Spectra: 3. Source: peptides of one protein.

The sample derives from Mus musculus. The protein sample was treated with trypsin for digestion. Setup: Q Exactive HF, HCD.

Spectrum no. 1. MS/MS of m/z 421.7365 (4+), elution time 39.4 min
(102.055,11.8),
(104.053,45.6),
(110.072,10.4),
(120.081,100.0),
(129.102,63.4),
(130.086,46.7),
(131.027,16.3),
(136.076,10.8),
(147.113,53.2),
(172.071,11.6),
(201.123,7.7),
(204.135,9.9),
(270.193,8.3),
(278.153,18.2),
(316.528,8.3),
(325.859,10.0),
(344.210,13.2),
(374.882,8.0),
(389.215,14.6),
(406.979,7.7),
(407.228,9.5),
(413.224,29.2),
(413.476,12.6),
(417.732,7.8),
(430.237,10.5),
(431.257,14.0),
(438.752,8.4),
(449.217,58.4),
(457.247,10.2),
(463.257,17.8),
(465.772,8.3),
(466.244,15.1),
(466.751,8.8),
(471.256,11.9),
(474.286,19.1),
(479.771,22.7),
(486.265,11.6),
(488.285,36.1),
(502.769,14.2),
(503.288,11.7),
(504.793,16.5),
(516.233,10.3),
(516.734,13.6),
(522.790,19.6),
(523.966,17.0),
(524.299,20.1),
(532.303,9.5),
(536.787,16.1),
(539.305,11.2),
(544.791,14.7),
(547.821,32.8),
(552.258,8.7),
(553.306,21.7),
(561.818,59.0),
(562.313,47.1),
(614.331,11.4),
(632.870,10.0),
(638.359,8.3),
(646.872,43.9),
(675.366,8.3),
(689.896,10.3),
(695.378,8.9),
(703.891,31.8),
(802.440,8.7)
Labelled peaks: 147.113 -> y1 +K | 278.153 -> y2 +M | 449.217 -> y4 +GN | 532.303 -> y9(2+) | 523.966 -> y13(3+) | 389.215 -> b6(2+) | 438.752 -> b7(2+) +V | 488.285 -> b8(2+) +V | 325.859 -> b8(3+) | 561.818 -> b9(2+) +F | 374.882 -> b9(3+) | 646.872 -> b11(2+) +LG | 703.891 -> b12(2+) +N | 129.102 -> y1-H2O | 130.086 -> y1-NH3 | 430.237 -> b7-NH3(2+) | 479.771 -> b8-NH3(2+) | 553.306 -> b9-NH3(2+) | 638.359 -> b11-NH3(2+) | 695.378 -> b12-NH3(2+) | 172.071 -> internal-GN | 104.053 -> immonium M | 110.072 -> immonium H | 120.081 -> immonium F | 524.299 -> y13(3+) M+1
Proposed peptide: NHRVNRVVFLGNMK (confidence 0.99)

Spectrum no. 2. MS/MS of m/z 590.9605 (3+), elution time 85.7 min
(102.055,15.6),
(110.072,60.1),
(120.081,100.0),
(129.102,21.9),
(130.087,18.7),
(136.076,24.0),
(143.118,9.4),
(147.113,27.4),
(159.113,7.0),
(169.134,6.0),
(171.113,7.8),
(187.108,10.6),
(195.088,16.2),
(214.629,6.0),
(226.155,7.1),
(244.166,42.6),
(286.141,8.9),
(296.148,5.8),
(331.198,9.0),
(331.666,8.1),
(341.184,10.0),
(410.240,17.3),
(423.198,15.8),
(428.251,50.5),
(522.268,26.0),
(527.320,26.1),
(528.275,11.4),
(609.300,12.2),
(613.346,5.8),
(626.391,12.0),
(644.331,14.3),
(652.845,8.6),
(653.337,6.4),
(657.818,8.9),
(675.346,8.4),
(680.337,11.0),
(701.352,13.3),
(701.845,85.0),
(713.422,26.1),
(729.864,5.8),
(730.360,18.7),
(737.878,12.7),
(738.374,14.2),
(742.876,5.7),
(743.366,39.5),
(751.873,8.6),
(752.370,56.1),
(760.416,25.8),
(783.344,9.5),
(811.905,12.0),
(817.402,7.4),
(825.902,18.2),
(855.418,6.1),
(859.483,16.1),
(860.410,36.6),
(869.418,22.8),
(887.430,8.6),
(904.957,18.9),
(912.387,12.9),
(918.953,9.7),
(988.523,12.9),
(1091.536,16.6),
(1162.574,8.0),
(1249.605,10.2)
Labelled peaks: 147.113 -> y1 +K | 613.346 -> y4 +RFY | 760.416 -> y5 +F | 859.483 -> y6 +V | 988.523 -> y7 +E | 1091.536 -> y8 +C | 1162.574 -> y9 +A | 1249.605 -> y10 +S | 817.402 -> y14(2+) | 195.088 -> b2 +HG | 423.198 -> b4 +LD | 522.268 -> b5 +V | 609.300 -> b6 +S | 680.337 -> b7 +A | 783.344 -> b8 +C | 912.387 -> b9 +E | 657.818 -> b12(2+) +VFR | 129.102 -> y1-H2O | 130.087 -> y1-NH3 | 296.148 -> b6-H2O(2+) | 331.666 -> b7-H2O(2+) | 286.141 -> internal-GLD | 102.055 -> immonium E | 110.072 -> immonium H | 120.081 -> immonium F | 136.076 -> immonium Y
Proposed peptide: HGLDVSACEVFRFYK (confidence 0.99)

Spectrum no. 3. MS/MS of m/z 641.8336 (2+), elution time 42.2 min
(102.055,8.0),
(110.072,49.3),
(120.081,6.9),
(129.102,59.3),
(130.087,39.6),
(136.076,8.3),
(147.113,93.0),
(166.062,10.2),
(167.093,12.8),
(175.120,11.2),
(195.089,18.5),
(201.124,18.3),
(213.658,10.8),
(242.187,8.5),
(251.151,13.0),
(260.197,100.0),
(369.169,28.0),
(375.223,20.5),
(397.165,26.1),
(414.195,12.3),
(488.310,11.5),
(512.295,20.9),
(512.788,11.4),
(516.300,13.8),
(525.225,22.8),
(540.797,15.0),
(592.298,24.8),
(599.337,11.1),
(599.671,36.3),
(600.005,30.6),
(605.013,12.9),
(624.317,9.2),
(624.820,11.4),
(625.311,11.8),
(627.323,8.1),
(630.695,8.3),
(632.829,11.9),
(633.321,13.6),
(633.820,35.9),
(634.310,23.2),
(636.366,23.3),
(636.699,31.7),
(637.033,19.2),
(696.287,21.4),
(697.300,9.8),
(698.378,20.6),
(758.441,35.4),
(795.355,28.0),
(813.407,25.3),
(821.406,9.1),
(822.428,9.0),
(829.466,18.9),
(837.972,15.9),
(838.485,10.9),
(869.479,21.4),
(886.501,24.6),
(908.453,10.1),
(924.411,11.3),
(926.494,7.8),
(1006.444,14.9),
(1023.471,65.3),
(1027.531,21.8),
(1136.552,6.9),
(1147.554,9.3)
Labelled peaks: 147.113 -> y1 +K | 260.197 -> y2 +I | 375.223 -> y3 +D | 488.310 -> y4 +L | 758.441 -> y7 +GNV | 886.501 -> y8 +Q | 540.797 -> y10(2+) +GH | 592.298 -> y11(2+) +C | 397.165 -> b4 | 525.225 -> b5 +Q | 696.287 -> b7 +GN | 795.355 -> b8 +V | 1023.471 -> b10 +LD | 1136.552 -> b11 +I | 129.102 -> y1-H2O | 130.087 -> y1-NH3 | 242.187 -> y2-H2O | 869.479 -> y8-NH3 | 1006.444 -> b10-NH3 | 369.169 -> a4 | 632.829 -> parent-H2O(2+) | 633.321 -> parent-NH3(2+) | 167.093 -> internal-GH-CO | 195.089 -> internal-GH | 110.072 -> immonium H
Proposed peptide: VCGHQGNVLDIK (confidence 0.99)

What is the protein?
Coronin-2B (Coro2b, Q8BH44).

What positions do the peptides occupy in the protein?
VCGHQGNVLDIK (83-94), NHRVNRVVFLGNMK (222-235), HGLDVSACEVFRFYK (328-342).

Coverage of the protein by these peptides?
They cover 9% of the protein, 41 of its 480 residues.